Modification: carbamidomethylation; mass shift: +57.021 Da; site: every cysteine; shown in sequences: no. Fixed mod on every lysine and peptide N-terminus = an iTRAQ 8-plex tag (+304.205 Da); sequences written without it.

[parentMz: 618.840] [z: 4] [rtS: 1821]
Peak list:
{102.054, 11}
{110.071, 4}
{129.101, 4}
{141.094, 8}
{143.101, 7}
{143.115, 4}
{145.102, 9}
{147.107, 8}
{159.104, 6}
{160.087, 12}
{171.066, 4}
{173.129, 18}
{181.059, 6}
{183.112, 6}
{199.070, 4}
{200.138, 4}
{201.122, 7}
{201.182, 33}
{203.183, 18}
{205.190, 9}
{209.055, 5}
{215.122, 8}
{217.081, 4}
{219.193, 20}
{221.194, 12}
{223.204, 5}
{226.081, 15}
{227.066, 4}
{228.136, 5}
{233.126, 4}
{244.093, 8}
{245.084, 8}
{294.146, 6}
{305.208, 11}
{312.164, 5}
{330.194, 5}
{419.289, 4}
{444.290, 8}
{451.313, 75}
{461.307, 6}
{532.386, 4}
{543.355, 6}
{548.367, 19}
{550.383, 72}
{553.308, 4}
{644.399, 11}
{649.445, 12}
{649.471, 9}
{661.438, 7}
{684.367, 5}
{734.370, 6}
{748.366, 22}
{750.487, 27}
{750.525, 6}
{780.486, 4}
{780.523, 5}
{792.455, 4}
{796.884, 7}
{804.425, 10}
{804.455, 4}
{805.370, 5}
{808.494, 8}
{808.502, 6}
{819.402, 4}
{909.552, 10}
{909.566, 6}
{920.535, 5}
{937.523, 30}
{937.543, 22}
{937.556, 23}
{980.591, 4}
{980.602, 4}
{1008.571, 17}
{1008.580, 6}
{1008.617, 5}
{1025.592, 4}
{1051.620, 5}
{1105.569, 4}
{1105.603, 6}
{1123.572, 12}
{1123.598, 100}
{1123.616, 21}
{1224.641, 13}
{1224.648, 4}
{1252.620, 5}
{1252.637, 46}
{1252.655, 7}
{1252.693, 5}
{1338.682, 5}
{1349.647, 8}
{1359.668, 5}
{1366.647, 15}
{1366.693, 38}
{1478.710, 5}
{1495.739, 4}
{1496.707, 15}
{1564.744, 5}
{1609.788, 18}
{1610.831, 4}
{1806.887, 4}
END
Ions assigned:
- y1 +K, 451.313
- y2 +V, 550.383
- y3 +V, 649.445
- b1 +R, 461.307
- b3 +VT, 661.438
- b4 +F, 808.502
- b5 +E, 937.543
- b6 +A, 1008.580
- b7 +D, 1123.598
- b8 +E, 1252.655
- b9 +N, 1366.693
- b10 +E, 1495.739
- b10^2, 748.366
- b11 +N, 1609.788
- b2-17, 543.355
- b3-17, 644.399
- b7-18, 1105.603
- b7-18^2, 553.308
- b9-17, 1349.647
- b10-17, 1478.710
- b11-17^2, 796.884
- b13-17, 1806.887
- a2, 532.386
- a5, 909.552
- a6, 980.591
- a8, 1224.648
- Imm-E, 102.054
Putative IDs:
1. RVTFEADENENITVVK (firm, 99%)
Monoisotopic mass: 2471.3481 Da; Bonds covered: 13 of 15; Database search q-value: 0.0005; Neutral mass: 2471.331 Da

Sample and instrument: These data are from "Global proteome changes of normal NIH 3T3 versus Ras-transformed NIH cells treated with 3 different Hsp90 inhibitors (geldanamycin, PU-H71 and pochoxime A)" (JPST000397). This sample is of Mus musculus origin. An isogenic pair of normal and Ras-transformed NIH-3T3 mouse fibroblasts was used to test how three chemically different Hsp90 inhibitors (geldanamycin, PU-H71, pochoxime A) change the proteome, and whether transformed cells are more sensitive. Cells were treated at IC25 doses or with DMSO for 24 h, and the eight conditions were multiplexed with iTRAQ 8-plex in three biological experiments, each fractionated before LC-MS/MS. Sample conditions: material: cultured fibroblast cells; time: 24 h treatment; medium: DMEM with 10% fetal bovine serum; mixed in run: normal NIH-3T3 and Ras-transformed NIH-3T3 cells treated with vehicle (DMSO), geldanamycin, PU-H71 or pochoxime A. Peptides were produced with trypsin as the protease. Instrument: TripleTOF 5600.